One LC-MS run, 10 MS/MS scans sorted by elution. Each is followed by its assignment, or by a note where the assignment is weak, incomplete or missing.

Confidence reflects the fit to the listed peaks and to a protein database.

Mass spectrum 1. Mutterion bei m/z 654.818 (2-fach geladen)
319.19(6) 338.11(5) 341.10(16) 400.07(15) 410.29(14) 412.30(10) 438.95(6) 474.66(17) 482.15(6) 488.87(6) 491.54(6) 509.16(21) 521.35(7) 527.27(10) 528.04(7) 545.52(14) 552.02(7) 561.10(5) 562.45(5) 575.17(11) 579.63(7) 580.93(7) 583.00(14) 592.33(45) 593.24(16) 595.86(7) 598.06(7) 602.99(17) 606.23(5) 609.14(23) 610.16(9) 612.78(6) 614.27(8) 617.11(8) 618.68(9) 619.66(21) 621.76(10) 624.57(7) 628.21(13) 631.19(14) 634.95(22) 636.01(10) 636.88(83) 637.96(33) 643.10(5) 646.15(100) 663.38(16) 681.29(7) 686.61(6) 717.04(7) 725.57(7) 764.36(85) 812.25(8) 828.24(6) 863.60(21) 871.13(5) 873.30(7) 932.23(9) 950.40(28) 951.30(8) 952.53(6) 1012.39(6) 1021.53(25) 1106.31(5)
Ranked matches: {"EGTASVTATTAN[+0.9840]GK": "highly likely, 95%"}
Matched intensity: 42%
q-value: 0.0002
Peak assignments: y3 = 319.19 | b4-H2O = 341.10 | b6-H2O = 527.27 | b6 = 545.52 | y6 = 592.33 | y6+i = 593.24 | b7-H2O = 628.21 | precursor-H2O(2+) = 646.15 | y7 = 663.38 | y8 = 764.36 | y9 = 863.60 | y10 = 950.40 | y10+i = 951.30 | y11 = 1021.53

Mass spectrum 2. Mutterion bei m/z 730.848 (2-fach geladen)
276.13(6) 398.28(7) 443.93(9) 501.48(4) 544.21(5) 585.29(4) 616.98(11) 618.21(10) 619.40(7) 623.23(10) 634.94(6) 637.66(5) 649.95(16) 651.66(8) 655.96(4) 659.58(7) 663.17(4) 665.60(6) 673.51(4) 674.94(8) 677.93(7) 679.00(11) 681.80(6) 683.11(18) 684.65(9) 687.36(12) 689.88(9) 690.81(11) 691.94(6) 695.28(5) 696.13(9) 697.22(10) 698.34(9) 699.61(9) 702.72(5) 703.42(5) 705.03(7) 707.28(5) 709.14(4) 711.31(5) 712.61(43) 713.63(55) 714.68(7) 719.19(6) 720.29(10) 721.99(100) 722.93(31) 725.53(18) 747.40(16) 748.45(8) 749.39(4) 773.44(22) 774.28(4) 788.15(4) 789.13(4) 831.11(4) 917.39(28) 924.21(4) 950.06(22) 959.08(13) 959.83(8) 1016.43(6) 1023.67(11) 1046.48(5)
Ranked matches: {"QNTAEGIENEIN[+0.9840]K": "less likely, 20%", "QNTAEGIEN[+0.9840]EINK": "less likely, 20%"}
Peak assignments (best match): b4-NH3 = 398.28 | b5 = 544.21 | b7-NH3 = 697.22 | precursor-H2O(2+) = 721.99 | y6 = 747.40 | y6+i = 748.45 | y8 = 917.39 | y9 = 1046.48

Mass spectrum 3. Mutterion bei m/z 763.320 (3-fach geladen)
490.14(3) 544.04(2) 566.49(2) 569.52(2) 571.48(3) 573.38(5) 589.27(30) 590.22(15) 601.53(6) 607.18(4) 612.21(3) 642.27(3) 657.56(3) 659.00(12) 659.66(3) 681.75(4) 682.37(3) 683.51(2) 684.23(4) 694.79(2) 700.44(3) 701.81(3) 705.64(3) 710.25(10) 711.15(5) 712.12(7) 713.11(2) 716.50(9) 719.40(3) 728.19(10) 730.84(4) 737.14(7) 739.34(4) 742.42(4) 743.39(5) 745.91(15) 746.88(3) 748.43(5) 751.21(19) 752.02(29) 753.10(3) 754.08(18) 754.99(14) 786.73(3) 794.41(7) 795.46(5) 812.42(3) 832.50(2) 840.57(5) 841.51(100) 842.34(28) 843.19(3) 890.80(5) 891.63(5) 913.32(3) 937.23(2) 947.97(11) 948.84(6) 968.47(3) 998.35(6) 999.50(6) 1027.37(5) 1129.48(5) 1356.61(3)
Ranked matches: {"EYTNVYSNDGHNVDN[+0.9840]EGTMK": "about even, 40%", "EYTNVYSNDGHN[+0.9840]VDNEGTMK": "less likely, 25%", "EYTNVYSN[+0.9840]DGHNVDNEGTMK": "less likely, 15%"}
Peak assignments (best match): y10(2+) = 573.38 | b5-H2O = 589.27 | b5-H2O+i = 590.22 | b5 = 607.18 | y12(2+) = 659.00 | y13(2+) = 716.50 | y14-H2O(2+) or y14-NH3(2+) = 751.21 | y15(2+) = 841.51 | y17(2+) = 947.97

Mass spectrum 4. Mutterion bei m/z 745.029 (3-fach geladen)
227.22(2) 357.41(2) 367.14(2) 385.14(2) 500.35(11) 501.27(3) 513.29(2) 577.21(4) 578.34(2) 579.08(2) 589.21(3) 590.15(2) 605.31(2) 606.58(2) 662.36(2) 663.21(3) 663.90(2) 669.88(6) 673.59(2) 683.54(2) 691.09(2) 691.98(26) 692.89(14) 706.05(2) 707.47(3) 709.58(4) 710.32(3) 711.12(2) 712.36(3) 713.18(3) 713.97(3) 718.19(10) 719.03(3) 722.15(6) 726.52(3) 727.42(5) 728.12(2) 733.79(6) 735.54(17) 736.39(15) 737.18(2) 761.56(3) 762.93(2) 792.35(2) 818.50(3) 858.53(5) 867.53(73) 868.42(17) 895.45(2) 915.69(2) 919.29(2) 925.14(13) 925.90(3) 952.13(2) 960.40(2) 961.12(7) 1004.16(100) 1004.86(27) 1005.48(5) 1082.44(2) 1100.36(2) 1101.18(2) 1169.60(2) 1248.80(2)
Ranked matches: {"LISADPN[+0.9840]GANKSSEEC[+57.0215]VEIAK": "highly likely, 90%", "LISADPNGAN[+0.9840]KSSEEC[+57.0215]VEIAK": "less likely, 10%"}
Matched intensity: 45%
Peak assignments (best match): b4-H2O = 367.14 | b4 = 385.14 | b5 = 500.35 | b5+i = 501.27 | b7 = 712.36 | y14(2+) = 761.56 | y16(2+) = 867.53 | y17(2+) = 925.14 | y19(2+) = 1004.16 | b12 = 1169.60

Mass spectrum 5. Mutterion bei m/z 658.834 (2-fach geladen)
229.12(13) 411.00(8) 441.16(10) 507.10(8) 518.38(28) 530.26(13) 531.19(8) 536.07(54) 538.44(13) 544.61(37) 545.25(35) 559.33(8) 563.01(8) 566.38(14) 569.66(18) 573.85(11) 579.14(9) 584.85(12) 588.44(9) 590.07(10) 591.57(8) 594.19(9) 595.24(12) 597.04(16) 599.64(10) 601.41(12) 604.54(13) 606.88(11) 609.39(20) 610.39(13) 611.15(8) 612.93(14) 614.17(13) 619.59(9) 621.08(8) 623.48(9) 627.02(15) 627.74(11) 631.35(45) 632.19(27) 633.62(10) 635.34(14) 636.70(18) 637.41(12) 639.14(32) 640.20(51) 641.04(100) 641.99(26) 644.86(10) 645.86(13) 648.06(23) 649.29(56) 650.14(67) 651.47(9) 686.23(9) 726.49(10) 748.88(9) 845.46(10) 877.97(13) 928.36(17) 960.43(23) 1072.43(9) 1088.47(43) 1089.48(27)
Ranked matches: {"VQ[+0.9840]QDDVIEIEK": "highly likely, 90%", "VQQ[+0.9840]DDVIEIEK": "less likely, 5%"}
Matched intensity: 28%
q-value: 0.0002
Peak assignments (best match): b2 = 229.12 | y4 = 518.38 | y9(2+) = 544.61 | a5 = 559.33 | y10(2+) = 609.39 | y5 = 631.35 | precursor-H2O(2+) = 650.14 | b6 = 686.23 | y7 = 845.46 | b8 = 928.36 | y8 = 960.43 | y9 = 1088.47 | y9+i = 1089.48

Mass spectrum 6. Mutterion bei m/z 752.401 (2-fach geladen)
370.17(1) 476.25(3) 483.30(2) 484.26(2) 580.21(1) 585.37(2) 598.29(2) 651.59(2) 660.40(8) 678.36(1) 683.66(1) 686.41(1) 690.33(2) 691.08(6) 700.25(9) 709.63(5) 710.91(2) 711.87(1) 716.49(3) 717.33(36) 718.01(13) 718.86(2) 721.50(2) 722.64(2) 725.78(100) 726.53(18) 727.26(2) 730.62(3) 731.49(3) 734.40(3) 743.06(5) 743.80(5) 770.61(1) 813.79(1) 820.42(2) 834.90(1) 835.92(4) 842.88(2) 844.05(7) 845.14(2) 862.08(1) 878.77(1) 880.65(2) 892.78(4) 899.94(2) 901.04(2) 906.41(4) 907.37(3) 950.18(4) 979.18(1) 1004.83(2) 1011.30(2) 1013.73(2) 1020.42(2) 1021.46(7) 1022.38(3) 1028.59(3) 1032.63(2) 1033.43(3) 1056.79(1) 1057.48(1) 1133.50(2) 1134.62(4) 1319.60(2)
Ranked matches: {"ALNALN[+0.9840]SETLSELK": "more likely than not, 75%"}
Peak assignments: y4 = 476.25 | b5 = 483.30 | y12(2+) = 660.40 | y13(2+) = 717.33 | y8 = 906.41 | y8+i = 907.37 | y9 = 1021.46 | y9+i = 1022.38 | b10 = 1028.59 | y10 = 1134.62

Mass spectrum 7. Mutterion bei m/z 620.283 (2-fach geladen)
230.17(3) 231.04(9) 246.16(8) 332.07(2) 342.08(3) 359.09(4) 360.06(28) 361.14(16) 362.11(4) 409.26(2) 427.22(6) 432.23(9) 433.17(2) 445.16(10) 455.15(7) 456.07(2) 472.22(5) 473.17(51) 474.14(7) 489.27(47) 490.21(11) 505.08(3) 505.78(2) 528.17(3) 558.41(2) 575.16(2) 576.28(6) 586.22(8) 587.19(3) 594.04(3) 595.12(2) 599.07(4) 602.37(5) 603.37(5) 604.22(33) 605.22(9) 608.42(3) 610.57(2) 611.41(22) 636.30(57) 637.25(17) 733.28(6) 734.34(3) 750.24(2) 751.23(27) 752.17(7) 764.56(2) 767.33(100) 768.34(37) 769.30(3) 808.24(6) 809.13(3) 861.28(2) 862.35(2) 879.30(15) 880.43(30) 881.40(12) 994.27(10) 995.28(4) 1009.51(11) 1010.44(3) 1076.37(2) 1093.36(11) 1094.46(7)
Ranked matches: {"N[+0.9840]DEIMFGADVK": "almost certain, 98%"}
Matched intensity: 91%
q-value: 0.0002
Peak assignments: b2 = 231.04 | y2 = 246.16 | a3 = 332.07 | b3-H2O = 342.08 | b3 = 360.06 | y3 = 361.14 | y3+i = 362.11 | y4 = 432.23 | y4+i = 433.17 | a4 = 445.16 | b4-H2O = 455.15 | y5-NH3 = 472.22 | b4 = 473.17 | b4+i = 474.14 | y5 = 489.27 | y5+i = 490.21 | a5 = 576.28 | b5-H2O = 586.22 | b5 = 604.22 | b5+i = 605.22 | precursor-H2O(2+) = 611.41 | y6 = 636.30 | y6+i = 637.25 | b6-H2O = 733.28 | y7-NH3 = 750.24 | b6 = 751.23 | b6+i = 752.17 | y7 = 767.33 | y7+i = 768.34 | b7 = 808.24 | b7+i = 809.13 | b8-H2O = 861.28 | b8 = 879.30 | y8 = 880.43 | y8+i = 881.40 | b9 = 994.27 | b9+i = 995.28 | y9 = 1009.51 | y9+i = 1010.44 | b10-NH3 = 1076.37 | b10 = 1093.36 | b10+i = 1094.46

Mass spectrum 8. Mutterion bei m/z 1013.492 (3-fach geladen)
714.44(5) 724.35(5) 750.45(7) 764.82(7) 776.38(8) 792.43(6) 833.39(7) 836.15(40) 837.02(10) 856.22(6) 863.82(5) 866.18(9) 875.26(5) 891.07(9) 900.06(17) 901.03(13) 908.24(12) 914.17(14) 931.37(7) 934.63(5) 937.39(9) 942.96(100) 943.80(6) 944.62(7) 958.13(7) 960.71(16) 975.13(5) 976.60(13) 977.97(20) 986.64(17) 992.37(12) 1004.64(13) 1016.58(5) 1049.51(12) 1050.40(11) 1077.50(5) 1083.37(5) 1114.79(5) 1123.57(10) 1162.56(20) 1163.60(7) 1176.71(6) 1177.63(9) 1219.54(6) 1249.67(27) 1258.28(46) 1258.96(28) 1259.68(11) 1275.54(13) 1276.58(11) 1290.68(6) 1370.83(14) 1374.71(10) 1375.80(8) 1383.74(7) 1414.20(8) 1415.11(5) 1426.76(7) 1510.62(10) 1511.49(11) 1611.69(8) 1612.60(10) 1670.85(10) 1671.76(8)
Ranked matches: {"LPSPQPGDTLAVLHTGAYNYSMASNYNR with an M+1 precursor": "highly likely, 90%"}
Matched intensity: 25%
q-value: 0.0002
Peak assignments: y6 = 724.35 | b8 = 792.43 | y25(3+) = 914.17 | y16(2+) = 931.37 | b19-H2O(2+) = 958.13 | y18(2+) = 1016.58 | a11 = 1049.51 | b11 = 1077.50 | y20(2+) = 1123.57 | b12 = 1176.71 | y10 = 1219.54 | y23(2+) = 1258.28 | y25(2+) = 1370.83 | y26(2+) = 1414.20 | b14 = 1426.76 | y13 = 1510.62 | y13+i = 1511.49 | y14 = 1611.69 | y14+i = 1612.60

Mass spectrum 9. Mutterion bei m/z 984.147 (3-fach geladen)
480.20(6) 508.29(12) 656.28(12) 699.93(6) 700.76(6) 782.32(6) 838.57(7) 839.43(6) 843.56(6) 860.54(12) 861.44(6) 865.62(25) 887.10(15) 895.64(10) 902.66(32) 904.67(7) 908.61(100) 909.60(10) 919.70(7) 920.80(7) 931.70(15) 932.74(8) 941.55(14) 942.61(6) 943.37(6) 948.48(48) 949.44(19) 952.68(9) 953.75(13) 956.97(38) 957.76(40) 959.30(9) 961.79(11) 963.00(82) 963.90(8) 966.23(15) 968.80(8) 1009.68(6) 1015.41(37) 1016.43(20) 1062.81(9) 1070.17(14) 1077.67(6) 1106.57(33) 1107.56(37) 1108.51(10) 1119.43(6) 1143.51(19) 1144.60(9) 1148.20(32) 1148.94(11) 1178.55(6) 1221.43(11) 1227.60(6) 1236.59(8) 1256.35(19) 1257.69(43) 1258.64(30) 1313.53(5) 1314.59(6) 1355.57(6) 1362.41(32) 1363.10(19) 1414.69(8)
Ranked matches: {"KVPDTN[+0.9840]GVYM[+15.9949]VPAFTGLGAPHWDAYAR": "highly likely, 90%"}
Matched intensity: 41%
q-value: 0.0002
Peak assignments: y4 = 480.20 | y8(2+) = 508.29 | b6 = 656.28 | y16(2+) = 865.62 | b17-H2O(2+) = 895.64 | b25(3+) = 902.66 | b17(2+) = 904.67 | y25(3+) = 908.61 | y26(3+) = 941.55 | b19(2+) = 968.80 | y8 = 1015.41 | y8+i = 1016.43 | y19(2+) = 1070.17 | y20(2+) = 1119.43 | y10 = 1143.51 | y10+i = 1144.60 | y21(2+) = 1148.20 | b22(2+) = 1178.55 | b11 = 1221.43 | b23(2+) = 1236.59 | y23(2+) or y11 = 1256.35 | y25(2+) = 1362.41 | y13 = 1414.69

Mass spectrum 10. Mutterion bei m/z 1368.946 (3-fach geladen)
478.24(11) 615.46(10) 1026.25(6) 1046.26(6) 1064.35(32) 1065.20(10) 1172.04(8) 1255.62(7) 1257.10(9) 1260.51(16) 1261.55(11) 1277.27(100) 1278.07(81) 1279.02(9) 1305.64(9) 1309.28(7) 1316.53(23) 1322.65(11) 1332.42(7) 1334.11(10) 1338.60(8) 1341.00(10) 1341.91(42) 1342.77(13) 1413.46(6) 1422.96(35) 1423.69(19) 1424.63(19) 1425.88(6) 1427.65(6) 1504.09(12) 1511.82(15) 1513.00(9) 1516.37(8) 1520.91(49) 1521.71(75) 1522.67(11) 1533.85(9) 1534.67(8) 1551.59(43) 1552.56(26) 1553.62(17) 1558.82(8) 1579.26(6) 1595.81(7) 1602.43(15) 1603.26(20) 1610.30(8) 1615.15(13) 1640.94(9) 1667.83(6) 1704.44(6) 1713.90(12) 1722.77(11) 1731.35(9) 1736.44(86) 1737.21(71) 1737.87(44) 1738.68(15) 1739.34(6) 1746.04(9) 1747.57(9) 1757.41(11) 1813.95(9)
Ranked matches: {"EIAQMAQEYPVYQPNN[+0.9840]GWSEQDPEDWYTAAIATMR with an M+1 precursor": "about even, 50%", "EIAQMAQEYPVYQPN[+0.9840]NGWSEQDPEDWYTAAIATMR with an M+1 precursor": "less likely, 5%"}
Peak assignments (best match): y4 = 478.24 | b9-H2O = 1046.26 | b9 = 1064.35 | b9+i = 1065.20 | b11 = 1260.51 | b11+i = 1261.55 | y22(2+) = 1277.27 | y23(2+) = 1341.00 | y24-H2O(2+) = 1413.46 | y24(2+) = 1422.96 | b12 = 1423.69 | b12+i = 1424.63 | y12 = 1427.65 | y26-H2O(2+) = 1511.82 | y26(2+) = 1520.91 | b13 = 1551.59 | b13+i = 1552.56 | y27(2+) = 1602.43 | b30(2+) or y30-H2O(2+) = 1757.41 | b31(2+) = 1813.95

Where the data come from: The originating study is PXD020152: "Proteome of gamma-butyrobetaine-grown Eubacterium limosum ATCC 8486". Species sampled: Eubacterium limosum. Conditions of this sample: strain: ATCC 8486; genome: CP019962.1; material: cells; treatment: gamma-butyrobetaine as growth substrate; dose: 50 mM; medium: defined anaerobic low salt medium. Cleaved with trypsin. The data come from Orbitrap Fusion. Low-resolution MS/MS; allow 0.5 m/z on fragment masses.